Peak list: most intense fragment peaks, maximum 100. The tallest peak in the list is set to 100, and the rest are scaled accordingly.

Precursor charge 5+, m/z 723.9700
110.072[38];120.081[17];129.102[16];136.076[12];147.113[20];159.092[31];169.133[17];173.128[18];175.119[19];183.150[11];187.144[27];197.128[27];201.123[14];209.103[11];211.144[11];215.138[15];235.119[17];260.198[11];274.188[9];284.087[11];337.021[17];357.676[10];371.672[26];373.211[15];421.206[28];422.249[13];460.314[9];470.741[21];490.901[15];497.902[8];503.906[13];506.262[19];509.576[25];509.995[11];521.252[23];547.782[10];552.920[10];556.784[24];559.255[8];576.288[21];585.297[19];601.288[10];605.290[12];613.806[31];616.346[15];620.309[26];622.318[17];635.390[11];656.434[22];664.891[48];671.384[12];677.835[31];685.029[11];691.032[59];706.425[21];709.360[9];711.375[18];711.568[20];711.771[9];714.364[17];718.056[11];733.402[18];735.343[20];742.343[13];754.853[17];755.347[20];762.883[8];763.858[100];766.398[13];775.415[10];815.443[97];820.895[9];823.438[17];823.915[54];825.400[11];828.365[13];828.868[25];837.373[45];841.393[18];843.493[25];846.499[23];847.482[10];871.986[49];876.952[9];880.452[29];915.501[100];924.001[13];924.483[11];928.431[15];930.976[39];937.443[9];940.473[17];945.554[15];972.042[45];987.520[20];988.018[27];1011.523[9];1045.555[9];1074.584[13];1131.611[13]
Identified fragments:
147.113: y1+ +K
260.198: y2+ +L
187.144: y3++ +L
460.314: y4+ +S
656.434: y6+ +PV
945.554: y9+ +GTM
664.891: y12++ +VRQ
815.443: y14++ +WD
871.986: y15++ +I
915.501: y16++ +S
972.042: y17++ +L
1045.555: y18++ +M(ox)
235.119: b2+ +HP
742.343: b6+
371.672: b6++
421.206: b7++ +V
940.473: b8+ +V
470.741: b8++
1011.523: b9+ +A
506.262: b9++
556.784: b10++ +T
585.297: b11++ +G
613.806: b12++ +G
677.835: b13++ +Q
735.343: b14++ +D
763.858: b15++ +G
509.576: b15+++
837.373: b16++ +M(ox)
937.443: b18++ +LS
129.102: y1-H2O+
547.782: b10-H2O++
576.288: b11-H2O++
754.853: b15-H2O++
755.347: b15-NH3++
828.365: b16-H2O++
828.868: b16-NH3++
928.431: b18-H2O++
169.133: PV-CO internal
173.128: LS-CO internal
197.128: PV internal
201.123: LS internal
110.072: imm. H
159.092: imm. W
Plausible peptides:
- HPNQQHVVATGGQDGM(ox)LSIWDVRQGTMPVSLLK, 0.99
Mods: oxidation on M16 | Formula: C156H251N47O48S2 | Error: +1.4 ppm | Matched intensity: 56% | Cleavages seen: 22 of 32 | Species: Homo sapiens | Residues the ladder does not order: H1-P2, N3-H6, W20-D21, V22-Q24, G25-M27, P28-V29

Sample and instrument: The sample originates from Homo sapiens. The enzyme used for digestion was trypsin. Fragmented by HCD.